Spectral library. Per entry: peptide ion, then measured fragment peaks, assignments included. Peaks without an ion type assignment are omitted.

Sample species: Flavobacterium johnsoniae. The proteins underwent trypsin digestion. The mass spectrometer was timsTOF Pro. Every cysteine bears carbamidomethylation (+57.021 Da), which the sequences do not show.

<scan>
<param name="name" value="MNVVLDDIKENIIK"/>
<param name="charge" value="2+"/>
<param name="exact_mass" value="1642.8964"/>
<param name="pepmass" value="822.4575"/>
<mz_values>246.091 317.163 345.158 444.230 487.319 529.318 544.293 557.322 616.374 655.317 672.342 692.869 744.462 756.930 813.929 900.452 972.563 1070.562 1087.606 1183.665 1200.686 1398.832 1643.902</mz_values>
<intensity_values>4 3 15 3 2 1 1 1 3 1 2 1 1 2 3 3 6 1 8 2 3 7 100</intensity_values>
<assignment>"b2" "a3" "b3" "b4" "y4" "a5" "y9²⁺" "b5" "y5" "b6-NH3" "b6" "b12²⁺" "y6" "y13²⁺" "p-NH3²⁺" "b8" "y8" "y9-NH3" "y9" "y10-NH3" "y10" "y12" "p"</assignment>
</scan>
Est. probability: 99%

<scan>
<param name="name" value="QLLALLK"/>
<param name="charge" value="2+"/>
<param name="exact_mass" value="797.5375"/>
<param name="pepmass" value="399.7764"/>
<mz_values>224.141 242.147 260.195 337.228 373.284 390.768 408.262 409.248 426.274 444.320 521.346 557.400 634.417 670.494</mz_values>
<intensity_values>5 5 19 6 17 17 100 9 2 98 40 69 5 8</intensity_values>
<assignment>"b2-H2O" "b2" "y2" "b3-H2O" "y3" "p-H2O²⁺" "b4-H2O" "b4-NH3" "b4" "y4" "b5-H2O" "y5" "b6-H2O" "y6"</assignment>
</scan>
Est. probability: 99%

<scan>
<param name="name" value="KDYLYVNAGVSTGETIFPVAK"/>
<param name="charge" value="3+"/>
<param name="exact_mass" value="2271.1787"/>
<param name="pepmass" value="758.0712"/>
<mz_values>317.213 407.189 414.270 520.277 561.336 566.310 674.426 683.342 749.369 775.469 782.407 896.448 904.517 961.537 967.487 1024.511 1062.587 1123.587 1149.610 1192.606 1210.623</mz_values>
<intensity_values>18 9 34 29 58 13 29 28 13 47 30 34 20 100 49 59 64 23 47 36 16</intensity_values>
<assignment>"y3" "b3" "y4" "b4" "y5" "y11-H2O²⁺" "y6" "b5" "b14²⁺" "y7" "b6" "b7" "y8" "y9" "b8" "b9" "y10" "b10" "y11" "b11-H2O" "b11"</assignment>
</scan>
Est. probability: 99%